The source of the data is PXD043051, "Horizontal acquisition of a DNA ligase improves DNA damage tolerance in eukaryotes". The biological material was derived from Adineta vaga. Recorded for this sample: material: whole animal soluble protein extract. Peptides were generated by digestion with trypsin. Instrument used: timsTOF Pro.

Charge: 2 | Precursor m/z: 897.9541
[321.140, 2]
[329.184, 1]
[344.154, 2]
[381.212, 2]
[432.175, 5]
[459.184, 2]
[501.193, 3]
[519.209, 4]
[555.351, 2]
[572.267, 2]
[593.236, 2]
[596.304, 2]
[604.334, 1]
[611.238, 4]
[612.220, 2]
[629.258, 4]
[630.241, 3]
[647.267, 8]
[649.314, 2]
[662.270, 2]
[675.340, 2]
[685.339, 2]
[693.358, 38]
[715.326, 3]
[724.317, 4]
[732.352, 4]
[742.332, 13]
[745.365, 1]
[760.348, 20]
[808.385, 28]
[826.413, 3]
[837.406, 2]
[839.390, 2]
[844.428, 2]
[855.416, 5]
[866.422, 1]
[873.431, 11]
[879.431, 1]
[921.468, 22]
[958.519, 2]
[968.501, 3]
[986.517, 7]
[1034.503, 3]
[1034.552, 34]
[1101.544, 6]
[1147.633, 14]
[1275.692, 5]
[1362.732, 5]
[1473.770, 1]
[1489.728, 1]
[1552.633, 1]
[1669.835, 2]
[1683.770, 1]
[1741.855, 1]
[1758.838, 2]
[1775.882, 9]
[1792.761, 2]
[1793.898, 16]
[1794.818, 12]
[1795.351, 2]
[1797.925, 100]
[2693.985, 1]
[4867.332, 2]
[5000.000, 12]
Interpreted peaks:
329.18 → int(SQI)
381.21 → y3
596.30 → y5
630.24 → b6-H2O
675.34 → y6-H2O
693.36 → y6
808.39 → y7
921.47 → y8
1034.55 → y9
1147.63 → y10
1275.69 → y11
1362.73 → y12
1473.77 → y13-H2O
Candidate: STDESQILLDPNTFSK
ID confidence: strong
Formula: C77H123N19O30; Precursor error: +14.1 ppm; Bonds covered: 9 of 15